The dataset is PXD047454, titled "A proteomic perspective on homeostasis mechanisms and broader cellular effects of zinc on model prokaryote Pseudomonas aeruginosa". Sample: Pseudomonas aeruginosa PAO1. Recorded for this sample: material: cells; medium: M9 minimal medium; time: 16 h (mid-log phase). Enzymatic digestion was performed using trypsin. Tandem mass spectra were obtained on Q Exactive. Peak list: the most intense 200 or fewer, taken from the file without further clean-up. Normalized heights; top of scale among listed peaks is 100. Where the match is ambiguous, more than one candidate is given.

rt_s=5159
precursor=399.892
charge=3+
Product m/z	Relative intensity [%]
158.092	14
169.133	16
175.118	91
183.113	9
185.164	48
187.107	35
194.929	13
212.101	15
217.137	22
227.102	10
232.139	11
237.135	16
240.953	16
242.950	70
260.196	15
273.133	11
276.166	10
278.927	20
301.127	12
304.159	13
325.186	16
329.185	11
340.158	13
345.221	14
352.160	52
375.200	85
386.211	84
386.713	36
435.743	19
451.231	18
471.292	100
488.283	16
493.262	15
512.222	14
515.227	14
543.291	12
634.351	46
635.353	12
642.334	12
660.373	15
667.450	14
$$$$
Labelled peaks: y2 +IK = 260.196; y4 +PN = 471.292; y5 +Y = 634.351; y6(2+) +H = 386.211; y7(2+) +V = 435.743; y8(2+) +D = 493.262; a2 = 185.164; internal PNI = 325.186; internal DVH = 352.160; internal VDVH = 451.231; internal HYPN = 512.222; internal DVHY = 515.227; y6(2+) M+1 = 386.713; y5 M+1 = 635.353
What it could be: {"IVDVHYPNIK": "high, 99%"}
PTMs: none; Molecular formula: C56H88N14O15; Theoretical neutral mass: 1196.6554 Da; Intensity explained: 45%; Bonds covered: 6 of 9; Species: Pseudomonas aeruginosa; Measured neutral mass: 1196.654 Da; Stretches of unproven order: I1-V2, P7-N8, I9-K10